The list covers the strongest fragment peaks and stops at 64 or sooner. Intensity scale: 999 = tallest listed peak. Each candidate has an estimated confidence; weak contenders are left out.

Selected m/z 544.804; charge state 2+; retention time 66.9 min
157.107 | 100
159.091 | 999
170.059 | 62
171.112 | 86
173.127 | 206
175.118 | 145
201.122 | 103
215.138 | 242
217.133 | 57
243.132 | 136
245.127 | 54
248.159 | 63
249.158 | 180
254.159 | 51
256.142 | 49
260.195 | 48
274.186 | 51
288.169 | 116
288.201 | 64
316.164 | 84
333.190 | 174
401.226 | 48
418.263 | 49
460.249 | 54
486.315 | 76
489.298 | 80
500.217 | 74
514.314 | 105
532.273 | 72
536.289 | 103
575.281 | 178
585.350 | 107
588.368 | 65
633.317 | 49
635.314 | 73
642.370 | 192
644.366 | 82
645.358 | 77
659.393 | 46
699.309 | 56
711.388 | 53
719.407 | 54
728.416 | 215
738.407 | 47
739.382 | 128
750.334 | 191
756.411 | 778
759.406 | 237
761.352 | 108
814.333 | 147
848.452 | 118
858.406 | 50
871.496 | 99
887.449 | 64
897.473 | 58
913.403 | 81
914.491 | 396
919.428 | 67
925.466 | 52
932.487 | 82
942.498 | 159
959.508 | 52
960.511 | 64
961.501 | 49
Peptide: RPFIAGNWK
Conf.: secure, 99%
Alternative assignments: none close
PTMs: none
Formula: C52H77N15O11
Theoretical neutral mass: 1087.5927 Da
Explained intensity: 50%
Backbone bonds with an ion: 8 of 8
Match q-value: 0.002
Neutral mass: 1087.593 Da
Stretches of unproven order: none
Marked peaks:
- imm. W, 159.091
- b(7), 756.411
- a(8), 914.491
- a(7), 728.416
- b(6), 642.370
- y(5), 575.281
- y(2), 333.190
- b(8), 942.498
- b(7)-NH3, 739.382
- b(5), 585.350
- b(4), 514.314
- prec-NH3++, 536.289
- y(2)-NH3, 316.164
- y(8), 932.487
- a(4), 486.315
- b(8)-NH3, 925.466
- b(2), 254.159
- b(3), 401.226
- b(7)-H2O, 738.407

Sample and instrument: Proteolysis was carried out with trypsin. MS instrument: Q Exactive.